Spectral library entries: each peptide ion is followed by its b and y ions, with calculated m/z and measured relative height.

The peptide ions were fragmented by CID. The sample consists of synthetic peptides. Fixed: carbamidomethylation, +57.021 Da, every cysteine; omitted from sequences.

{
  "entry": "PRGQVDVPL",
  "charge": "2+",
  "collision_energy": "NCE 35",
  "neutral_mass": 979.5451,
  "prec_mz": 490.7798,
  "ms2": {"229.155": [72, "y2+"],"327.172": [1, "b6++"],"328.223": [6, "y3+"],"376.706": [4, "b7++"],"425.233": [13, "b8++"],"443.250": [1, "y4+"],"538.310": [3, "b5+"],"653.337": [7, "b6+"],"752.405": [100, "b7+"]}
}

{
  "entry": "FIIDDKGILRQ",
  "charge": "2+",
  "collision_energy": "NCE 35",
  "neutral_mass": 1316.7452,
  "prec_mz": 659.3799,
  "ms2": {"261.160": [19, "b2+"],"303.178": [6, "y2+"],"357.735": [3, "y6++"],"374.244": [3, "b3+"],"415.248": [11, "y7++"],"416.262": [16, "y3+"],"472.762": [10, "y8++"],"489.271": [9, "b4+"],"529.346": [66, "y4+"],"586.367": [100, "y5+"],"604.298": [12, "b5+"],"714.462": [38, "y6+"],"732.393": [3, "b6+"],"789.414": [3, "b7+"],"829.489": [33, "y7+"],"902.498": [5, "b8+"],"944.516": [31, "y8+"],"1015.582": [3, "b9+"],"1057.600": [23, "y9+"],"1170.684": [1, "y10+"],"1171.683": [2, "b10+"]}
}

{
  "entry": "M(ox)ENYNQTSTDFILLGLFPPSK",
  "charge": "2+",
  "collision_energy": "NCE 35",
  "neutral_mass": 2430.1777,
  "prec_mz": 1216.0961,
  "ms2": {"428.250": [100, "y4+"],"554.192": [12, "b4+"],"575.319": [35, "y5+"],"616.376": [1, "y11++"],"668.234": [6, "b5+"],"688.403": [9, "y6+"],"724.413": [1, "y13++"],"745.424": [97, "y7+"],"796.293": [16, "b6+"],"818.453": [3, "y15++"],"858.508": [48, "y8+"],"882.483": [5, "y16++"],"897.341": [16, "b7+"],"939.504": [4, "y17++"],"971.592": [80, "y9+"],"984.373": [6, "b8+"],"1021.036": [12, "y18++"],"1078.057": [7, "y19++"],"1084.677": [37, "y10+"],"1085.420": [26, "b9+"],"1142.578": [2, "y20++"],"1200.447": [16, "b10+"],"1231.745": [25, "y11+"],"1346.772": [28, "y12+"],"1347.516": [26, "b11+"],"1447.820": [28, "y13+"],"1460.600": [20, "b12+"],"1534.852": [57, "y14+"],"1573.684": [13, "b13+"],"1635.899": [59, "y15+"],"1686.768": [19, "b14+"],"1743.789": [5, "b15+"],"1763.958": [15, "y16+"],"1856.874": [17, "b16+"],"1878.001": [18, "y17+"]}
}

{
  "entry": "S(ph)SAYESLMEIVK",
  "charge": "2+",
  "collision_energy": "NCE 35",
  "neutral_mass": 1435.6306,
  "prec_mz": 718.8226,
  "ms2": {"246.181": [15, "y2+"],"255.038": [2, "b2+"],"326.075": [6, "b3+"],"359.265": [16, "y3+"],"474.757": [7, "y8++"],"488.308": [51, "y4+"],"489.138": [54, "b4+"],"556.289": [6, "y9++"],"591.807": [7, "y10++"],"618.181": [28, "b5+"],"619.348": [65, "y5+"],"635.323": [8, "y11++"],"705.213": [10, "b6+"],"732.432": [30, "y6+"],"818.297": [3, "b7+"],"819.464": [100, "y7+"],"948.507": [80, "y8+"],"949.337": [39, "b8+"],"1078.380": [6, "b9+"],"1111.570": [25, "y9+"],"1182.608": [7, "y10+"],"1191.464": [10, "b10+"],"1290.532": [12, "b11+"]}
}

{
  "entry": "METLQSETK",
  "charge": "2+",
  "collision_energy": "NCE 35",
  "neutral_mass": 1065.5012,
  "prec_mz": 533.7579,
  "ms2": {"248.160": [8, "y2+"],"261.090": [32, "b2+"],"362.138": [10, "b3+"],"377.203": [3, "y3+"],"403.716": [1, "y7++"],"464.235": [19, "y4+"],"475.222": [4, "b4+"],"592.294": [22, "y5+"],"603.281": [6, "b5+"],"690.313": [1, "b6+"],"705.378": [18, "y6+"],"806.425": [100, "y7+"],"819.355": [4, "b7+"],"920.403": [3, "b8+"],"935.468": [14, "y8+"]}
}

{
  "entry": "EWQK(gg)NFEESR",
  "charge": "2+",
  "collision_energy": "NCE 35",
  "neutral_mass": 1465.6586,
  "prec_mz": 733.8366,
  "ms2": {"262.151": [41, "y2+"],"316.129": [3, "b2+"],"391.194": [44, "y3+"],"444.188": [4, "b3+"],"512.246": [12, "y7++"],"520.236": [58, "y4+"],"576.276": [28, "y8++"],"669.315": [54, "y9++"],"686.326": [6, "b4+"],"781.348": [100, "y6+"],"800.369": [3, "b5+"],"947.437": [5, "b6+"],"1023.485": [54, "y7+"],"1076.480": [6, "b7+"],"1151.544": [12, "y8+"],"1205.522": [9, "b8+"],"1292.554": [3, "b9+"]}
}